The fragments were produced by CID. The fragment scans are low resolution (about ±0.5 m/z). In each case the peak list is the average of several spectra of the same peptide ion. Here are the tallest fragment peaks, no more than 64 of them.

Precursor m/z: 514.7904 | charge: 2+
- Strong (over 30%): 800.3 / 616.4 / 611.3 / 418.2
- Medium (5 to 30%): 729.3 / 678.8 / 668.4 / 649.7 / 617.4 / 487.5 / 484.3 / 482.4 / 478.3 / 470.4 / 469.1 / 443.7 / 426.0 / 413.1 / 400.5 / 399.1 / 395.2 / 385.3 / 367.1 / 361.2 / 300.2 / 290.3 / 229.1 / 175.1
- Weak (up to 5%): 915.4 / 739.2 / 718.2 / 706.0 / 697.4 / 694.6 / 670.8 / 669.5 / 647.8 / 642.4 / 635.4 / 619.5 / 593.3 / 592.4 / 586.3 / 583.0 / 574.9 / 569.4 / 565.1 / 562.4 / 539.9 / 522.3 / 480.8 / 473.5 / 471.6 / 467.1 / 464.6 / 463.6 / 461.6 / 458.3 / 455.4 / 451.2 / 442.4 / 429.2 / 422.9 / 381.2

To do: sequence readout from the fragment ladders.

From precursor m/z 514.7904 and charge 2+, the neutral mass comes to 1027.566 Da.

y-ion series, C-terminus onward, starting at 19.018 (water plus a proton):
y1 175.1: +156.1 = R
y2 290.3: +115.2 = D
y3 361.2: +70.9 = A
y4 418.2: +57.0 = G
y6 616.4: +198.2 = tentatively P + T, or V + V, order unknown
y7 729.3: +112.9 = L/I
y8 800.3: +71.0 = A
y9 915.4: +115.1 = D
Gap from the last y ion to MH+: 113.2 = L/I

The b series is read from the N-terminus and starts from a proton (1.007):
b2 229.1: +228.1 = tentatively D + L/I, or E + V, or M + P, or N + N, order unknown
b3 300.2: +71.1 = A
b4 413.1: +112.9 = L/I
b6 611.3: +198.2 = tentatively P + T, or V + V, order unknown
b7 668.4: +57.1 = G
What is left from the last b ion to MH+ less water: 342.2 = tentatively R + W, order unknown

Partial sequence: LDAL<gap 198.2>GADR. I and L are not distinguished.

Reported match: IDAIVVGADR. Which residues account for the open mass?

VV weighs 198.137, for the gap of 198.2.
Peptide mass: 1027.566 Da (calculated).

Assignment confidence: 99%
Annotation: 616.4: y6; 418.2: y4; 611.3: b6; 800.3: y8; 413.1: b4; 300.2: b3; 729.3: y7; 385.3: a4; 361.2: y3; 484.3: a5; 668.4: b7; 617.4: y6 iso1; 395.2: b4-H2O; 175.1: y1; 290.3: y2; 229.1: b2; 915.4: y9; 593.3: b6-H2O; 669.5: b7 iso1